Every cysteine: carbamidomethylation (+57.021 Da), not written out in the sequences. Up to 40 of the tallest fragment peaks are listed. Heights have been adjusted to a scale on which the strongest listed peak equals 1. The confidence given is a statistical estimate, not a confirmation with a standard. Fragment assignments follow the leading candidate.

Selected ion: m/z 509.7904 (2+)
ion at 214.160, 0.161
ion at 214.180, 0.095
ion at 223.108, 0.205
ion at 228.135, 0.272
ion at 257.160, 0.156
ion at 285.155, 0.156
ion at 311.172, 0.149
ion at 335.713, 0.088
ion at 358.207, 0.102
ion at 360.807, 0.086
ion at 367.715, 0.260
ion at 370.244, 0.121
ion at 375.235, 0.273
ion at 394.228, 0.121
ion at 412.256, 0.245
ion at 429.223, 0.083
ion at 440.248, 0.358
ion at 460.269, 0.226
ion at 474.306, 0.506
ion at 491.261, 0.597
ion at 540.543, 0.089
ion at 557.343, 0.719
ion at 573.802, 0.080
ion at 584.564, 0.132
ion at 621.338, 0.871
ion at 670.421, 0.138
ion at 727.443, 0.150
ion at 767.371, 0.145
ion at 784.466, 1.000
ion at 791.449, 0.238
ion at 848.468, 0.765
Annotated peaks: {"228.135": "b3", "257.160": "a4", "285.155": "b4", "311.172": "y4^2", "335.713": "y5-CH4SO^2", "358.207": "y2-NH3", "367.715": "y5^2", "375.235": "y2", "474.306": "y3", "557.343": "y4-CH4SO", "621.338": "y4", "670.421": "y5-CH4SO", "727.443": "y6-CH4SO", "784.466": "y7-CH4SO", "791.449": "y6", "848.468": "y7"}
Candidate peptides:
  GLGGIM(ox)VK(lac)R | 75%
Measured neutral mass: 1017.566 Da

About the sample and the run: Derived from Homo sapiens. Experimental condition: strain: HepG2; material: cells; health: hepatoblastoma; genotype: SIRT1 knockout; extract: lysine lactylation peptide enrichment (pan anti-Kla). Digestion: trypsin. Mass spectrometer: Q Exactive HF. Fragmentation method: HCD.